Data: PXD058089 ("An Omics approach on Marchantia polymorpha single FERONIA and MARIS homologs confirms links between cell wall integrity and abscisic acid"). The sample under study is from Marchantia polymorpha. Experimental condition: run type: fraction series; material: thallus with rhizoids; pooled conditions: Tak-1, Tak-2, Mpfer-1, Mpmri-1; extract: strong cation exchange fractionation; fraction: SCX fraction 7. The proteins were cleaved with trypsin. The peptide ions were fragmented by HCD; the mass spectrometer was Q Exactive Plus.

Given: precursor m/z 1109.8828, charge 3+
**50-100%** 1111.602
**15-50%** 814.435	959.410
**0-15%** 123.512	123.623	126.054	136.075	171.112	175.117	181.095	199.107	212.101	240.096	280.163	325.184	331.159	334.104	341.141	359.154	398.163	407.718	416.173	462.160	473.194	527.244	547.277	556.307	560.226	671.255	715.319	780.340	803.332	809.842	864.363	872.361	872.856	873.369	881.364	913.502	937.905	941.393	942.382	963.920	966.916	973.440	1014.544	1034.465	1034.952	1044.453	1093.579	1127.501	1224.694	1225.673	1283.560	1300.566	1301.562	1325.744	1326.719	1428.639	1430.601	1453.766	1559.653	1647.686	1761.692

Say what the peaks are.
175.117  y(1) +R
547.277  y(5)
814.435  y(8) +PGL
407.718  y(8)^2+
913.502  y(9) +V
1014.544  y(10) +T
1111.602  y(11) +P
556.307  y(11)^2+
1224.694  y(12) +L
1325.744  y(13) +T
1453.766  y(15) +GA
359.154  b(3) +[Acetyl]-TNT
416.173  b(4) +G
473.194  b(5) +G
560.226  b(6) +S
959.410  b(9) +ENR
1300.566  b(12) +PPF
1428.639  b(13) +Q
1559.653  b(14) +M
780.340  b(14)^2+
881.364  b(16)^2+ +SD
937.905  b(17)^2+ +L
1093.579  y(11)-H2O
240.096  b(2)-H2O
341.141  b(3)-H2O
398.163  b(4)-H2O
671.255  b(7)-H2O
941.393  b(9)-H2O
942.382  b(9)-NH3
1283.560  b(12)-NH3
872.361  b(16)-H2O^2+
872.856  b(16)-NH3^2+
331.159  a(3)
171.112  int(LG)
181.095  int(PT-H2O)
199.107  int(PT)
334.104  int(MSD)
462.160  int(QMSD)
1301.562  b(12) iso1

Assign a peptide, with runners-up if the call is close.
[Acetyl]-TNTGGSENRPPFQMSDLGATLPTVPGLSAVDR
Assignment confidence: 0.99